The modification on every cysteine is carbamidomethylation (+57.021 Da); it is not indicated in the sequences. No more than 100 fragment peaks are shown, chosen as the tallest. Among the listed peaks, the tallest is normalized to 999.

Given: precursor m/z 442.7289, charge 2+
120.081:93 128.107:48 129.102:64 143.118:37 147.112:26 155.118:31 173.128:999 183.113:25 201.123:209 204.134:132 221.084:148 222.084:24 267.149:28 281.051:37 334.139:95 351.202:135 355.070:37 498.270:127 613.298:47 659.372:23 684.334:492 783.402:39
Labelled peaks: 147.112 -> y1, 204.134 -> y2, 351.202 -> y3, 498.270 -> y4, 613.298 -> y5, 684.334 -> y6, 783.402 -> y7, 201.123 -> b2, 129.102 -> y1-H2O, 183.113 -> b2-H2O, 173.128 -> a2, 334.139 -> int ADF, 120.081 -> imm F
Match: TVADFFGK
Match probability: 95%
Competing matches: TVGEFFGK (5%)
Modifications: none
Molecular formula: C42H61N9O12
Calculated mass: 883.4440 Da
Matched intensity: 86%
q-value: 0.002
Residues the ladder does not order: none

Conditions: The sample: material: biological traces on historical clothing; extract: SDS-PAGE single band, trypsin digest. Digestion was done with trypsin. Measurements were performed with Orbitrap Astral as the instrument.